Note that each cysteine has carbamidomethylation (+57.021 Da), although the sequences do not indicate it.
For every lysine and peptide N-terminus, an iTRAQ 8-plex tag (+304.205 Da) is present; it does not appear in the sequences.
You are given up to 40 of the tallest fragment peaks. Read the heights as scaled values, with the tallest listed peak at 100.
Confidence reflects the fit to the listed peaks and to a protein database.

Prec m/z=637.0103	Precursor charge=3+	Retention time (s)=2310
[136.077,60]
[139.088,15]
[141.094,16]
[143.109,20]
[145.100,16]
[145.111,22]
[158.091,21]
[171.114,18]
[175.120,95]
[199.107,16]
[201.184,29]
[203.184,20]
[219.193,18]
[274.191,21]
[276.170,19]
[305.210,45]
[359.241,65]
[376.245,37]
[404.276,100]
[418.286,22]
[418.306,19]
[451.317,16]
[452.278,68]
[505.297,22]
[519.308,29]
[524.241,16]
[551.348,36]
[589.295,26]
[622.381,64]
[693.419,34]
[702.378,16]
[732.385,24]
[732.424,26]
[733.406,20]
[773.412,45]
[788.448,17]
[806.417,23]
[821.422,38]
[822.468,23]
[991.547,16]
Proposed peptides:
  FVAAEQSVALGEEVR (prob. 99%)
Monoisotopic mass: 1908.0259 Da; Precursor mass error: -8.8 ppm; Taxon: Felis catus; Neutral mass: 1908.009 Da
Ions assigned: y1-NH3 at 158.091, y1 at 175.120, y2 at 274.191, whole tag at 305.210, b1 at 452.278, b2 at 551.348, y5 at 589.295, b3 at 622.381, b4 at 693.419, y6 at 702.378, y7 at 773.412, b5 at 822.468

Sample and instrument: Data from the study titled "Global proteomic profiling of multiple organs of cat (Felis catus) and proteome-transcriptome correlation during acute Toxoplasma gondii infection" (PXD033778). Organism: Felis catus. Sample conditions: time: 7 days post-infection. Peptides were generated by digestion with trypsin. Measured on TripleTOF 5600.